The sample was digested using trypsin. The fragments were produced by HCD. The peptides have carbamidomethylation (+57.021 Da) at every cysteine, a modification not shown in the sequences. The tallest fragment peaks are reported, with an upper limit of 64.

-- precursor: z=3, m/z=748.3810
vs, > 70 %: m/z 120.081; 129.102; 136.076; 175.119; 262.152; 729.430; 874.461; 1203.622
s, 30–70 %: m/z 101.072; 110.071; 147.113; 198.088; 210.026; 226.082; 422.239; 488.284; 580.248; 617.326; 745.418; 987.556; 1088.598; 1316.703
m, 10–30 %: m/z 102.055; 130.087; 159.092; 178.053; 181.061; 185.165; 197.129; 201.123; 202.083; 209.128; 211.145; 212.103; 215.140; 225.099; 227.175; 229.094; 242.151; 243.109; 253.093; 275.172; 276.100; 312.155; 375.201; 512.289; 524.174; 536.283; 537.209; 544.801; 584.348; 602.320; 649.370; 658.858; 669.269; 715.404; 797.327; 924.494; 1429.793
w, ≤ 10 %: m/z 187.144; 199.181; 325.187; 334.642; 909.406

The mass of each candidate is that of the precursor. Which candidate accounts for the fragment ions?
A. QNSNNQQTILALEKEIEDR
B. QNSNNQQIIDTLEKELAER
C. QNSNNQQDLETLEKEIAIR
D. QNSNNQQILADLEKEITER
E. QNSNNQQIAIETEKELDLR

Best fit: B

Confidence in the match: confident, 99%
Labelled peaks:
101.072: a1
102.055: imm(E)
175.119: y1
187.144: internal TL-CO
197.129: internal TL-H2O
199.181: internal II-CO
202.083: internal NS
215.140: internal TL
225.099: b2-H2O
226.082: b2-NH3
227.175: internal II
229.094: internal NN
242.151: internal QI
243.109: b2
375.201: y3
488.284: y4
536.283: y9-NH3++
544.801: y9++
602.320: y10++
617.326: y5
658.858: y11++
669.269: b6-NH3
715.404: y12++
745.418: y6
797.327: b7-NH3
874.461: y7
909.406: b8-H2O
987.556: y8
1088.598: y9
1203.622: y10
1316.703: y11
1429.793: y12